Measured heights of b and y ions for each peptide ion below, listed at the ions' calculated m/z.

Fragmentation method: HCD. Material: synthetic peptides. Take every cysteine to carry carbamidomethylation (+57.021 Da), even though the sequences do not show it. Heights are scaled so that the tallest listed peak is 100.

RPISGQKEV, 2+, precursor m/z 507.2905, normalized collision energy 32
118.086 (I=3) (y1+)
247.129 (I=4) (y2+)
254.161 (I=6) (b2+)
367.245 (I=20) (b3+)
375.224 (I=15) (y3+)
384.230 (I=4) (b7++)
448.751 (I=100) (b8++)
454.277 (I=13) (b4+)
511.299 (I=22) (b5+)
639.357 (I=96) (b6+)
767.452 (I=51) (b7+)
857.473 (I=3) (y8+)
896.495 (I=3) (b8+)

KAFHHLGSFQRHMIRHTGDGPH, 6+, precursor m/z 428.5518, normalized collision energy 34
156.077 (I=100) (y1+)
213.093 (I=3) (y4++)
253.130 (I=13) (y2+)
310.151 (I=28) (y3+)
360.657 (I=3) (y7++)
374.182 (I=2) (y10+++)
425.178 (I=10) (y4+)
438.707 (I=2) (y8++)
482.199 (I=19) (y5+)
482.922 (I=2) (b12+++)
484.267 (I=11) (b4+)
495.249 (I=8) (y9++)
514.588 (I=7) (y13+++)
560.769 (I=7) (y10++)
563.611 (I=4) (y14+++)
577.299 (I=4) (b10++)
583.247 (I=5) (y6+)
592.622 (I=7) (y15+++)
611.629 (I=22) (y16+++)
629.299 (I=3) (y11++)
649.324 (I=10) (y17+++)
695.010 (I=9) (y18+++)
888.429 (I=3) (y15++)
916.940 (I=4) (y16++)

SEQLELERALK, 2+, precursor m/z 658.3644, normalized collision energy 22
147.113 (I=47) (y1+)
217.082 (I=10) (b2+)
260.197 (I=21) (y2+)
331.234 (I=10) (y3+)
345.140 (I=41) (b3+)
458.225 (I=21) (b4+)
487.335 (I=29) (y4+)
493.251 (I=10) (b8++)
528.770 (I=42) (b9++)
550.327 (I=100) (y9++)
585.312 (I=10) (b10++)
587.267 (I=24) (b5+)
614.848 (I=6) (y10++)
616.378 (I=29) (y5+)
729.462 (I=42) (y6+)
829.394 (I=8) (b7+)
858.504 (I=51) (y7+)
971.588 (I=25) (y8+)
1056.532 (I=36) (b9+)
1099.647 (I=9) (y9+)
1169.616 (I=83) (b10+)

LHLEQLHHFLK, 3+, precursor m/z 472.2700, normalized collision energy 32
147.113 (I=60) (y1+)
251.150 (I=100) (b2+)
260.197 (I=16) (y2+)
272.666 (I=6) (y4++)
341.195 (I=8) (y5++)
364.234 (I=14) (b3+)
407.265 (I=14) (y3+)
461.767 (I=6) (y7++)
504.772 (I=29) (b8++)
526.288 (I=14) (y8++)
544.324 (I=27) (y4+)
578.307 (I=32) (b9++)
582.830 (I=79) (y9++)
621.336 (I=25) (b5+)
634.849 (I=5) (b10++)
651.359 (I=35) (y10++)
681.383 (I=27) (y5+)
734.420 (I=10) (b6+)
794.467 (I=5) (y6+)
871.478 (I=9) (b7+)
922.526 (I=7) (y7+)
1051.568 (I=6) (y8+)

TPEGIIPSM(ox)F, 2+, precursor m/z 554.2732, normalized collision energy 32
166.086 (I=100) (y1+)
199.108 (I=16) (b2+)
313.122 (I=19) (y2+)
385.172 (I=20) (b4+)
497.206 (I=38) (y4+)
498.256 (I=49) (b5+)
610.291 (I=8) (y5+)
611.340 (I=71) (b6+)
795.425 (I=7) (b8+)

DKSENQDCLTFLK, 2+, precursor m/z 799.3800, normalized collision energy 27
147.113 (I=66) (y1+)
244.129 (I=90) (b2+)
260.197 (I=67) (y2+)
331.161 (I=29) (b3+)
407.265 (I=58) (y3+)
460.204 (I=34) (b4+)
489.185 (I=2) (b8++)
508.313 (I=48) (y4+)
545.727 (I=2) (b9++)
569.782 (I=4) (y9++)
574.247 (I=15) (b5+)
596.251 (I=17) (b10++)
621.397 (I=13) (y5+)
669.785 (I=8) (b11++)
677.819 (I=4) (y11++)
702.305 (I=12) (b6+)
726.327 (I=7) (b12++)
741.867 (I=60) (y12++)
781.428 (I=50) (y6+)
817.332 (I=31) (b7+)
896.455 (I=42) (y7+)
977.363 (I=5) (b8+)
1024.513 (I=24) (y8+)
1090.447 (I=12) (b9+)
1138.556 (I=46) (y9+)
1191.495 (I=19) (b10+)
1267.599 (I=30) (y10+)
1338.563 (I=24) (b11+)
1354.631 (I=100) (y11+)
1451.647 (I=16) (b12+)

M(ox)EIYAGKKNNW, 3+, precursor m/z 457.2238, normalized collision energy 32
205.097 (I=63) (y1+)
277.085 (I=30) (b2+)
319.140 (I=8) (y2+)
373.701 (I=33) (y6++)
390.169 (I=40) (b3+)
409.219 (I=76) (y7++)
490.751 (I=100) (y8++)
547.293 (I=32) (y9++)
561.278 (I=41) (y4+)
611.814 (I=12) (y10++)
689.373 (I=15) (y5+)
746.394 (I=55) (y6+)
817.432 (I=53) (y7+)
980.495 (I=21) (y8+)

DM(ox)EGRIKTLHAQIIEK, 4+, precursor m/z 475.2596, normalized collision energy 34
147.113 (I=100) (y1+)
263.070 (I=13) (b2+)
276.155 (I=26) (y2+)
315.695 (I=1) (y5++)
351.213 (I=4) (y6++)
389.239 (I=19) (y3+)
399.873 (I=3) (b10+++)
419.743 (I=20) (y7++)
423.552 (I=4) (b11+++)
423.711 (I=3) (b7++)
466.238 (I=27) (b12+++)
476.285 (I=4) (y8++)
502.324 (I=20) (y4+)
502.975 (I=33) (y13+++)
526.809 (I=9) (y9++)
545.990 (I=68) (y14+++)
590.856 (I=3) (y10++)
595.001 (I=6) (y15+++)
599.306 (I=11) (b10++)
630.382 (I=8) (y5+)
634.824 (I=10) (b11++)
698.854 (I=13) (b12++)
701.419 (I=20) (y6+)
755.396 (I=11) (b13++)
838.478 (I=4) (y7+)

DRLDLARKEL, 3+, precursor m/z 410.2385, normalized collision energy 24
132.102 (I=17) (y1+)
250.627 (I=2) (b4++)
272.135 (I=2) (b2+)
308.692 (I=5) (y5++)
365.235 (I=100) (y6++)
385.219 (I=5) (b3+)
389.239 (I=3) (y3+)
420.738 (I=3) (b7++)
422.748 (I=2) (y7++)
479.290 (I=6) (y8++)
484.785 (I=22) (b8++)
500.246 (I=75) (b4+)
545.341 (I=3) (y4+)
549.307 (I=39) (b9++)
613.330 (I=6) (b5+)
616.378 (I=11) (y5+)

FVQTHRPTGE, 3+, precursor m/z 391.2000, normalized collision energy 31
148.060 (I=32) (y1+)
205.082 (I=15) (y2+)
247.144 (I=15) (b2+)
306.130 (I=7) (y3+)
348.675 (I=41) (y6++)
375.203 (I=2) (b3+)
385.209 (I=4) (b6++)
399.199 (I=45) (y7++)
403.182 (I=34) (y4+)
463.228 (I=32) (y8++)
476.250 (I=1) (b4+)
484.259 (I=3) (b8++)
512.762 (I=100) (y9++)
512.770 (I=100) (b9++)
559.283 (I=43) (y5+)
696.342 (I=46) (y6+)
769.410 (I=1) (b6+)
797.390 (I=74) (y7+)
925.449 (I=5) (y8+)

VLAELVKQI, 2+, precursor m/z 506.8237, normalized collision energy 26
132.102 (I=10) (y1+)
213.160 (I=82) (b2+)
260.160 (I=11) (y2+)
284.197 (I=17) (b3+)
300.708 (I=1) (y5++)
365.229 (I=1) (y6++)
388.255 (I=32) (y3+)
400.747 (I=4) (y7++)
413.239 (I=28) (b4+)
441.276 (I=4) (b8++)
457.289 (I=4) (y8++)
487.324 (I=20) (y4+)
526.324 (I=13) (b5+)
600.408 (I=22) (y5+)
625.392 (I=10) (b6+)
729.451 (I=24) (y6+)
753.487 (I=5) (b7+)
800.488 (I=100) (y7+)
881.545 (I=12) (b8+)
913.572 (I=11) (y8+)

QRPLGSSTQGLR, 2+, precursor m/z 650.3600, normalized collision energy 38
175.119 (I=33) (y1+)
285.167 (I=31) (b2+)
506.762 (I=5) (b10++)
508.280 (I=5) (y10++)
661.363 (I=5) (y6+)
748.395 (I=8) (y7+)
805.416 (I=24) (y8+)
918.500 (I=7) (y9+)
1012.517 (I=12) (b10+)
1015.553 (I=100) (y10+)

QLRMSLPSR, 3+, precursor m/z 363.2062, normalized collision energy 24
175.119 (I=20) (y1+)
180.106 (I=25) (y3++)
242.150 (I=1) (b2+)
262.151 (I=11) (y2+)
308.665 (I=3) (b5++)
359.204 (I=100) (y3+)
398.251 (I=3) (b3+)
423.734 (I=8) (y7++)
457.250 (I=2) (b8++)
472.288 (I=4) (y4+)
480.276 (I=13) (y8++)
616.324 (I=20) (b5+)
729.408 (I=5) (b6+)